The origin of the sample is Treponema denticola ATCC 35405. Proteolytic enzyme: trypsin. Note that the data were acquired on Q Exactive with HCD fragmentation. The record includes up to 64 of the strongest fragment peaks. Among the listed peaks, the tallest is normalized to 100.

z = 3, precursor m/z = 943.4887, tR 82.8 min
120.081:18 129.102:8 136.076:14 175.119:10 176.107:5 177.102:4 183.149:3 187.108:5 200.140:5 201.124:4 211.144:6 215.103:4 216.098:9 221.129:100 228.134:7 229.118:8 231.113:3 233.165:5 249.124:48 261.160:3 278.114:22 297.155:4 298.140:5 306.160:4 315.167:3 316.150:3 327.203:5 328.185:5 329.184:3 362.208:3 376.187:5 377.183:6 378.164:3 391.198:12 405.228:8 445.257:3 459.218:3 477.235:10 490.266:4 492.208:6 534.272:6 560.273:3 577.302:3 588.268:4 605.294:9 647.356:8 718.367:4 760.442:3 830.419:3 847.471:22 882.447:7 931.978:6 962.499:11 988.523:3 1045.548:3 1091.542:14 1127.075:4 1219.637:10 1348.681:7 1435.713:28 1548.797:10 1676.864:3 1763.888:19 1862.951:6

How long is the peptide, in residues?
Residue count: 24.

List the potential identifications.
TFIDVYNLVSQISEKEDSILEVMR
Est. probability: 0.99
Other contenders: -

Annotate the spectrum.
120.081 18 F immonium
129.102 8 ?
136.076 14 Y immonium
175.119 10 y1
176.107 5 ?
177.102 4 ?
183.149 3 ?
187.108 5 internal VS
200.140 5 internal NL-CO
201.124 4 internal IS
211.144 6 ?
215.103 4 internal DV
216.098 9 internal SQ
221.129 100 a2
228.134 7 internal NL
229.118 8 internal ID
231.113 3 b2-H2O
233.165 5 internal FI-CO
249.124 48 b2
261.160 3 internal FI
278.114 22 internal YN
297.155 4 internal VSQ-H2O
298.140 5 internal DSI-H2O
306.160 4 y2
315.167 3 internal VSQ
316.150 3 internal DSI
327.203 5 internal NLV
328.185 5 internal IDV
329.184 3 internal SQI
362.208 3 b3
376.187 5 internal FID
377.183 6 internal VYN
378.164 3 internal DVY
391.198 12 internal YNL
405.228 8 y3
445.257 3 ?
459.218 3 ?
477.235 10 b4
490.266 4 internal VYNL
492.208 6 internal DVYN
534.272 6 y4
560.273 3 ?
577.302 3 ?
588.268 4 ?
605.294 9 ?
647.356 8 y5
718.367 4 ?
760.442 3 y6
830.419 3 y14-NH3 2+
847.471 22 y7
882.447 7 y15 2+
931.978 6 y16 2+
962.499 11 y8
988.523 3 y17 2+
1045.548 3 y18 2+
1091.542 14 y9
1127.075 4 y19 2+
1219.637 10 y10
1348.681 7 y11
1435.713 28 y12
1548.797 10 y13
1676.864 3 y14
1763.888 19 y15
1862.951 6 y16

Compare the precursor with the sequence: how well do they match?
From the calculated m/z, 943.4844, an error of +4.6 ppm follows.